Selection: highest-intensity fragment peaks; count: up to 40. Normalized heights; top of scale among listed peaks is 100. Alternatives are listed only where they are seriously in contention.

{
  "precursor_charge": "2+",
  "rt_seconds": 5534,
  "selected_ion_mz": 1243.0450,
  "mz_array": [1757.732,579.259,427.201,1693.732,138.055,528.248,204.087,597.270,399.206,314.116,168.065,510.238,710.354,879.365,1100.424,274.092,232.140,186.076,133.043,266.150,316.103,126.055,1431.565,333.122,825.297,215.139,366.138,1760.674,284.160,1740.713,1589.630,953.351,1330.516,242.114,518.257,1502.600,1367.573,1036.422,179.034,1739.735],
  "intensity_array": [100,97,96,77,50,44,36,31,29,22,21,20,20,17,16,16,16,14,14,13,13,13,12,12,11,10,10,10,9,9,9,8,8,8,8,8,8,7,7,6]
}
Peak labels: 232.14 y2 +GR; 825.30 y7; 953.35 y8 +Q; 1100.42 y9 +F; 1330.52 y11 +TE; 1431.57 y12 +T; 1502.60 y13 +A; 1589.63 y14 +S; 1757.73 y16 +PA; 879.37 y16++; 314.12 b3 +C[Pyro-carbamidomethyl]AV; 427.20 b4 +I; 528.25 b5 +T; 1036.42 y9-CH4SO; 1367.57 y12-CH4SO; 1693.73 y16-CH4SO; 510.24 b5-H2O; 597.27 b6-H2O; 710.35 b7-H2O; 399.21 a4; 215.14 internal-IT; 133.04 imm. C(cam)
Suggested sequence: C[Pyro-carbamidomethyl]AVITSIPASATTEFQC[Carbamidomethyl]NGM[Oxidation]DGR (confidence 70%); or anything else (confidence 30%)

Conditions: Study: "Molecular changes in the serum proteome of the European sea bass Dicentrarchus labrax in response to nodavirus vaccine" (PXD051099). This one is from Dicentrarchus labrax. Conditions of this sample: material: blood serum. Proteins were proteolysed with trypsin. The instrument in this experiment was Orbitrap Exploris 480.